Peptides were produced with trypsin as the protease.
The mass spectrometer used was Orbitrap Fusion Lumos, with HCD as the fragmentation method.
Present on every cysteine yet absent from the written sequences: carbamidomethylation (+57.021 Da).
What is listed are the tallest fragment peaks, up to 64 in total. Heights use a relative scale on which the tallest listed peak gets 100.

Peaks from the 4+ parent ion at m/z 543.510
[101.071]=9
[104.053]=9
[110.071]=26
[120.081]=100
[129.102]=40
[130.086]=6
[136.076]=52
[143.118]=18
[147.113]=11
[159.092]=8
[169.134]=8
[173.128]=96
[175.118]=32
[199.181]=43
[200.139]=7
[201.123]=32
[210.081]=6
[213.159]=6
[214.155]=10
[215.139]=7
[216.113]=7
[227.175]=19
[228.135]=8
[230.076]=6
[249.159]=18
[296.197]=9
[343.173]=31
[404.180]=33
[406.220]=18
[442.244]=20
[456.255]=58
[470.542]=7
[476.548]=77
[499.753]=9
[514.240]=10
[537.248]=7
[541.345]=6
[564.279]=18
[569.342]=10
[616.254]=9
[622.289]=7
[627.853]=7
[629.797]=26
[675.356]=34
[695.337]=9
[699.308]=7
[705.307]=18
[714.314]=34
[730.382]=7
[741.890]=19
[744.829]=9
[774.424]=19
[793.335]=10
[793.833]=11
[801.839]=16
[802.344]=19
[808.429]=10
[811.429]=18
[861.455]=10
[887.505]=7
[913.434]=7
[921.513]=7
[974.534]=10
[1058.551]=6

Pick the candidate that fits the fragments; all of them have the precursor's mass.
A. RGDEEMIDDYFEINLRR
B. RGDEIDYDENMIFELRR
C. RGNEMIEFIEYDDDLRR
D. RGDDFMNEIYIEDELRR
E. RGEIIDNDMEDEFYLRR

Result: E, RGEIIDNDMEDEFYLRR.

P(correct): 99%
Annotation: y1 (175.118); y6 2+ (442.244); y7 2+ (499.753); y8 2+ (564.279); y9 2+ (629.797); y12 2+ (801.839); b3 (343.173); b4 (456.255); b5 (569.342); b8 (913.434); y12-NH3 2+ (793.335); b9-NH3 2+ (514.240); a5 (541.345); immonium M (104.053); immonium F (120.081); immonium Y (136.076); y12-NH3 2+ 13C (793.833); y12 2+ 13C (802.344)